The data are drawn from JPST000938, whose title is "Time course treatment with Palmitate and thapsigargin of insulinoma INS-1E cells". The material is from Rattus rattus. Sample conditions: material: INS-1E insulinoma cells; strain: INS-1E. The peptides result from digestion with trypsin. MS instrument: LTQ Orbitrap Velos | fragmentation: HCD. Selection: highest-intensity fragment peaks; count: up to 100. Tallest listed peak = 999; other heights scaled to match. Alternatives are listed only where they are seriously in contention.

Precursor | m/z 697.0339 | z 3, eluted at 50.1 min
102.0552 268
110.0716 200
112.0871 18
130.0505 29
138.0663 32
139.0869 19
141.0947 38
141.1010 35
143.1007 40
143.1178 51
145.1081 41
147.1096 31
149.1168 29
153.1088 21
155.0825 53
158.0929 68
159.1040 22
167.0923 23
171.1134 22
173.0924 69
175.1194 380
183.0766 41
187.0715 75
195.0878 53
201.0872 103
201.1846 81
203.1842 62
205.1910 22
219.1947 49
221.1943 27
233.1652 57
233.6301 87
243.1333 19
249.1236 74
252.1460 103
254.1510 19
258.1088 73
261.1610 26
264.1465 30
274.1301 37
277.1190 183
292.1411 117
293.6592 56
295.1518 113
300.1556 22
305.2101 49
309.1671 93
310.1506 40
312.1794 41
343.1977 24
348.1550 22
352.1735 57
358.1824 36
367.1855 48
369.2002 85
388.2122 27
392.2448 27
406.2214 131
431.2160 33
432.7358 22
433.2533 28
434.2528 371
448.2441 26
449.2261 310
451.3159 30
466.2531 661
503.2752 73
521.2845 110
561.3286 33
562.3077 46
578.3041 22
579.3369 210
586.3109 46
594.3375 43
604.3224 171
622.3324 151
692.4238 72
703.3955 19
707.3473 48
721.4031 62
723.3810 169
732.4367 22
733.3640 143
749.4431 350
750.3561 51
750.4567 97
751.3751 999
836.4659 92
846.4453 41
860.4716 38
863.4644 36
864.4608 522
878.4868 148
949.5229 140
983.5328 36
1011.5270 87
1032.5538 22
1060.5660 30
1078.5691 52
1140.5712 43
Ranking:
* (+304.21)-ESTELFEAEGILPGHR	99%
Molecular formula: C85[13C]7H145N24[15N]O30 | Calculated monoisotopic mass: 2088.0794 Da | Error: +0.2 ppm | Share of listed intensity explained: 82% | Bonds covered: 15 of 15 | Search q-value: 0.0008 | Protein: NADH:ubiquinone oxidoreductase subunit V3 (Ndufv3, G3V644) | Protein positions: 269-284 | Neutral mass: 2088.080 Da | Residues the ladder does not order: none
Peak labels: 751.3751 = b4, 466.2531 = y4, 864.4608 = b5, 175.1194 = y1, 434.2528 = b1, 749.4431 = y7, 449.2261 = y4-17, 102.0552 = Imm-E, 579.3369 = y5, 110.0716 = Imm-H, 277.1190 = internal-FE, 604.3224 = b3-18, 723.3810 = a4, 622.3324 = b3, 878.4868 = y8, 733.3640 = b4-18, 949.5229 = y9, 292.1411 = internal-PGH, 295.1518 = y2-17, 521.2845 = b2, 201.0872 = internal-EA, 750.4567 = y7 M+1, 836.4659 = a5, 1011.5270 = b6, 233.6301 = y4(2+), 369.2002 = y3, 187.0715 = internal-EG, 249.1236 = internal-FE-28, 258.1088 = internal-AEG, 503.2752 = b2-18, 692.4238 = y6, 173.0924 = internal-EA-28, 158.0929 = y1-17, 233.1652 = internal-LF-28, 352.1735 = y3-17, 155.0825 = internal-PG, 195.0878 = internal-GH, 1078.5691 = y10, 143.1178 = internal-GI-28, 305.2101 = intact tag, 562.3077 = y5-17, 594.3375 = a3, 1140.5712 = b7, 183.0766 = internal-EA-18, 846.4453 = b5-18, 312.1794 = y2, 860.4716 = y8-18, 983.5328 = a6, 431.2160 = internal-STEL, 1060.5660 = y10-18, 261.1610 = internal-LF, 448.2441 = y4-18, 167.0923 = internal-GH-28, 171.1134 = internal-GI, 300.1556 = internal-EGI, 348.1550 = internal-FEA, 243.1333 = internal-EL, 112.0871 = Imm-R-17